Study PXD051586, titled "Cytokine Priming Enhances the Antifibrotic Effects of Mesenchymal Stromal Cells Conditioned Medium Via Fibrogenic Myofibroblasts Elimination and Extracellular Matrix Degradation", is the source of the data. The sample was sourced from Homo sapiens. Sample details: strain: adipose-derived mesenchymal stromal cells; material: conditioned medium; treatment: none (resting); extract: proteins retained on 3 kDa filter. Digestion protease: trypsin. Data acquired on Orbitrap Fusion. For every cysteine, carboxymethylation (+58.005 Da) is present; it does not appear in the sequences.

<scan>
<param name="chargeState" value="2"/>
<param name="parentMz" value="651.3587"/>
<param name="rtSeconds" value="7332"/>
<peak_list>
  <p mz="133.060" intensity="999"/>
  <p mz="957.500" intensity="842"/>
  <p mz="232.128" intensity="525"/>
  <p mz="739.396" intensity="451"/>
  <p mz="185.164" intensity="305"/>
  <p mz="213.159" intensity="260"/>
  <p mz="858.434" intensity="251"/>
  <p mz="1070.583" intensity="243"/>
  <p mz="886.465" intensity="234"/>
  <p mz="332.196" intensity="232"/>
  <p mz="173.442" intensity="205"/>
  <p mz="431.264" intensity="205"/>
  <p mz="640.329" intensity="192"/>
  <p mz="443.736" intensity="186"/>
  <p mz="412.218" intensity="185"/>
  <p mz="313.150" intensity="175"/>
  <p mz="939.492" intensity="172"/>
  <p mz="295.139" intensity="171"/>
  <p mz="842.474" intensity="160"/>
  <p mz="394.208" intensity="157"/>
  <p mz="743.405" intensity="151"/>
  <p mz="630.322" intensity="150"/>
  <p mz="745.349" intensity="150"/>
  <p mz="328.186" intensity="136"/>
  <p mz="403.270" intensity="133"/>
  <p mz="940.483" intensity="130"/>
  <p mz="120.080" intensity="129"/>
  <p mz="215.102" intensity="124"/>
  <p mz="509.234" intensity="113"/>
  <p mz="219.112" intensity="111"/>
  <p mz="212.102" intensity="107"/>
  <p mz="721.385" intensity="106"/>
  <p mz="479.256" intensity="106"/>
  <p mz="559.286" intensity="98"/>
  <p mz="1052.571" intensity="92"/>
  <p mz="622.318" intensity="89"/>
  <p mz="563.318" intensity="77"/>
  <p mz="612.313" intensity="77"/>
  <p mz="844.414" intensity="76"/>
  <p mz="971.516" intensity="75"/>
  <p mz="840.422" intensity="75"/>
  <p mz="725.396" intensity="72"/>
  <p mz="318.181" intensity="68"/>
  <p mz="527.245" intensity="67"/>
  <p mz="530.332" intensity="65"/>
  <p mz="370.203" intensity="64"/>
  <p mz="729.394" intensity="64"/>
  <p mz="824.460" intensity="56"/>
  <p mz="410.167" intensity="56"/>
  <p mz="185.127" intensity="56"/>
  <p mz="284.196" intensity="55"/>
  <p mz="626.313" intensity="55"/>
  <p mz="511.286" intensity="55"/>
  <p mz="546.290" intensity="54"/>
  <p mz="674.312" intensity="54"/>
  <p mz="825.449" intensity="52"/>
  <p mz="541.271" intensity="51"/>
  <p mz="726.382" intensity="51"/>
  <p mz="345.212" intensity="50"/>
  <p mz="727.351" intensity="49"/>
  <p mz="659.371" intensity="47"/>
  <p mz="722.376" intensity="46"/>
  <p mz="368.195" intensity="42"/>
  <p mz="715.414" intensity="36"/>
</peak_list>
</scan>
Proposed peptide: VLDPNTVFALVN
Assignment confidence: secure, 99%
Molecular formula: C60H96N14O18
Calculated mass: 1300.7027 Da
Precursor mass error: +0.1 ppm
Bonds covered: 8 of 11
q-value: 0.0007
Protein match: Alpha-1-antiproteinase (SERPINA1, P34955)
Protein positions: 197-208
Species: Bos taurus
Observed mass: 1300.703 Da
Residues the ladder does not order: V1-L2, P4-T6
Assigned peaks:
- imm F, 120.080
- y1+, 133.060
- AL internal, 185.127
- a2+, 185.164
- PN internal, 212.102
- b2+, 213.159
- y2-NH3+, 215.102
- FA internal, 219.112
- y2+, 232.128
- ALV internal, 284.196
- PNT-H2O internal, 295.139
- PNT internal, 313.150
- VFA internal, 318.181
- b3+, 328.186
- FAL internal, 332.196
- y3+, 345.212
- PNTV internal, 412.218
- VFAL internal, 431.264
- y5-NH3+, 546.290
- PNTVF internal, 559.286
- y5+, 563.318
- b6-H2O+, 622.318
- PNTVFA internal, 630.322
- b6+, 640.329
- b7-H2O+, 721.385
- b7-NH3+, 722.376
- b7+, 739.396
- b8+, 886.465
- b9-H2O+, 939.492
- b9-NH3+, 940.483
- b9+, 957.500
- b10-H2O+, 1052.571
- b10+, 1070.583